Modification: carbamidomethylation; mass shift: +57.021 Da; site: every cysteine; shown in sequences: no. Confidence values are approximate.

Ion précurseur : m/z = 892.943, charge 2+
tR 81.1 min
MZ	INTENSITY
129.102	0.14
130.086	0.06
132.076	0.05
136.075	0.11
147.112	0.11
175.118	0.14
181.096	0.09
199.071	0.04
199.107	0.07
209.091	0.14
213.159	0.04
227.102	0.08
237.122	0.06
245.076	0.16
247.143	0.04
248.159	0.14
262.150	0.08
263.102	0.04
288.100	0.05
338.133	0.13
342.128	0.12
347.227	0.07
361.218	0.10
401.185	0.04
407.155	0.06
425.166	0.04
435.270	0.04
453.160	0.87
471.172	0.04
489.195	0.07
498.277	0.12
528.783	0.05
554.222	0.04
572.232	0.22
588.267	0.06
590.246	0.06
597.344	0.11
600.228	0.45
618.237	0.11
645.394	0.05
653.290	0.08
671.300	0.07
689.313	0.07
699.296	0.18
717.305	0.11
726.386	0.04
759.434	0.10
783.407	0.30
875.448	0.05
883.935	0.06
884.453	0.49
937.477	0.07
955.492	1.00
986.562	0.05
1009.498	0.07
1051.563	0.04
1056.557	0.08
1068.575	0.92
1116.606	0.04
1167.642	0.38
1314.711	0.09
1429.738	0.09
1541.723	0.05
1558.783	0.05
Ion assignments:
mz,ion
175.12,y1 +R
361.22,y3 +SV
498.28,y4 +H
597.34,y5 +V
726.39,y6 +E
783.41,y7 +G
884.45,y8 +T
955.49,y9 +A
1068.58,y10 +I
1167.64,y11 +V
1314.71,y12 +F
1429.74,y13 +D
1558.78,y14 +E
227.10,b2 +EP
471.17,b4 +ED
618.24,b5 +F
717.31,b6 +V
937.48,y9-H2O
209.09,b2-H2O
338.13,b3-H2O
453.16,b4-H2O
600.23,b5-H2O
699.30,b6-H2O
199.11,a2
590.25,a5
689.31,a6
883.94,precursor-H2O++
213.16,int. VI
245.08,int. ED
247.14,int. FV
263.10,int. DF
342.13,int. PED
489.20,int. PEDF
588.27,int. PEDFV
Peptide candidates:
- EPEDFVIATGEVHSVR: high, 99%
Molecular formula: C78H121N21O27; Backbone bonds with an ion: 13 of 15; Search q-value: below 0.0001; Source protein: GDP-mannose 4,6 dehydratase (GMDS, A0A671VY07); Location: 265-280; Precursor neutral mass: 1783.871 Da; Residues whose order the peaks leave open: E1-P2, S14-V15

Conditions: Sample organism: Sparus aurata. Sample conditions: material: skin mucus; treatment: hypoxia. Digestion of the proteins employed trypsin. Acquisition instrument: Q Exactive.